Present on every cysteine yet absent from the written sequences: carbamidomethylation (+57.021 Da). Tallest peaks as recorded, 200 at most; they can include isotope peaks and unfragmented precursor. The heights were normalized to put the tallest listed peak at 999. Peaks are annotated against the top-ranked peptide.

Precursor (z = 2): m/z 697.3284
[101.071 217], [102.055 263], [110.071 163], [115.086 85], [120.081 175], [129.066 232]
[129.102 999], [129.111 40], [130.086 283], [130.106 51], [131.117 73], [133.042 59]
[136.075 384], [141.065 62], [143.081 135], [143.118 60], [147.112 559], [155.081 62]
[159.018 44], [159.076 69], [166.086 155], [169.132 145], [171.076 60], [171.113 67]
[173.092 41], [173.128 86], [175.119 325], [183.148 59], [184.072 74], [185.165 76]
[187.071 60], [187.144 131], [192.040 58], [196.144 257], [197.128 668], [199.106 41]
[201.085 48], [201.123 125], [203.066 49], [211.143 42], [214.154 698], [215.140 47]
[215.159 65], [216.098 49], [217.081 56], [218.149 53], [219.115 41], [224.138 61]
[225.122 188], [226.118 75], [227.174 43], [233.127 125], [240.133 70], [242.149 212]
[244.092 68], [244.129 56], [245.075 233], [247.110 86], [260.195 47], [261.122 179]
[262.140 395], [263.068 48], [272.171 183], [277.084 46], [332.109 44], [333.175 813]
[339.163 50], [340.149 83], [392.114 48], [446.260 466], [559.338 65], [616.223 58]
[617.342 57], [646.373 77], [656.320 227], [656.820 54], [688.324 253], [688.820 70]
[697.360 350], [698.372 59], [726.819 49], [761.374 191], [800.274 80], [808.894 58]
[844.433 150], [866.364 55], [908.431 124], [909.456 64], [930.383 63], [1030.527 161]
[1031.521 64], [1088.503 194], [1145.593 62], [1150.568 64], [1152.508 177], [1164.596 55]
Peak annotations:
- 129.102: y1-H2O
- 333.175: y3
- 214.154: a2
- 147.112: y1
- 446.260: y4
- 262.140: y2
- 130.086: y1-NH3
- 102.055: immonium E
- 688.324: prec-H2O^2
- 101.071: a1
- 242.149: b2
- 1088.503: y10-CH4SO
- 225.122: b2-NH3
- 1152.508: y10
- 844.433: y8-CH4SO
- 908.431: y8
- 340.149: b3-NH3
- 646.373: y6
- 688.820: prec-H2O^2 iso1
- 559.338: y5
- 215.159: a2 iso1
- 930.383: b8-H2O
- 224.138: b2-H2O
- 616.223: b5-NH3
- 244.129: y2-H2O
- 130.106: y1-H2O iso1
- 339.163: b3-H2O
Plausible peptides:
1. QIDEM[+15.9949]DSIIADK | 0.99
PTMs: oxidation on M5
Formula: C57H96N14O24S
Matched intensity: 47%
Cleavages seen: 8 of 11
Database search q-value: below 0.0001
Residues the ladder does not order: Q1-I2, D3-E4, M5-D6

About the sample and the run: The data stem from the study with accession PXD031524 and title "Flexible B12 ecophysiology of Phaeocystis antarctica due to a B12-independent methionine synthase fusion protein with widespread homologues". The sample was obtained from Phaeocystis antarctica. The study examines how the Antarctic haptophyte Phaeocystis antarctica responds to a matrix of iron and vitamin B12 conditions, testing whether it requires B12. Cultures were analysed by label-free shotgun proteomics with proteogenomics, which detected a B12-independent methionine synthase fusion protein (MetE-fusion). Tryptic digests of culture proteins; trap and C18 reverse-phase nano-LC (140 min gradient) on a Q Exactive Orbitrap, data-dependent top-10 MS2, label-free. Protease: trypsin. Which instrument? Q Exactive.